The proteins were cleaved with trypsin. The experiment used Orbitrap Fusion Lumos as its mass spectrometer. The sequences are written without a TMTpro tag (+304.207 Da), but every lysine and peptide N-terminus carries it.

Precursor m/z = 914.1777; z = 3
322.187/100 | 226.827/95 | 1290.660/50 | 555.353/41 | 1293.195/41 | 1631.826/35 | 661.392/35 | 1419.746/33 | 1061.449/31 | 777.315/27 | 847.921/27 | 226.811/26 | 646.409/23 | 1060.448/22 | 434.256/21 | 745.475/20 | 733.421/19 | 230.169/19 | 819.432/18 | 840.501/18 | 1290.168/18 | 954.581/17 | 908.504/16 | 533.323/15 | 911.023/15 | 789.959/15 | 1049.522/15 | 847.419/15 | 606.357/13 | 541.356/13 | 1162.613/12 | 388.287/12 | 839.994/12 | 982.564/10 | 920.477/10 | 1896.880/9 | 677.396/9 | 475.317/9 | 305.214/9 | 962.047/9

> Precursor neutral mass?
First m/z − 1.00728, then × 3: 2739.511 Da.

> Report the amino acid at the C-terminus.
Arginine, symbol R.

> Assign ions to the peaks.
305.214,whole tag
322.187,y(2)+
475.317,b(2)+
555.353,b(5)++
606.357,b(3)+
661.392,b(7)++
677.396,b(4)+
733.421,b(9)++
789.959,b(10)++
819.432,y(7)+
908.504,precursor-NH3+++
911.023,b(12)++
920.477,y(8)+
1049.522,y(9)+
1162.613,y(10)+
1419.746,y(13)+
1631.826,y(15)+

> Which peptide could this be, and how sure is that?
GLMAKPDGSIIETPITAN[Deamidated]FR
Confidence: fairly confident, 95%

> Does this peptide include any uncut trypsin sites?
No site was missed.

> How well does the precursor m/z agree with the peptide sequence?
Theory gives m/z 914.1782; the error is then -0.5 ppm.

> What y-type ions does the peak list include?
y2, y7, y8, y9, y10, y13 and y15.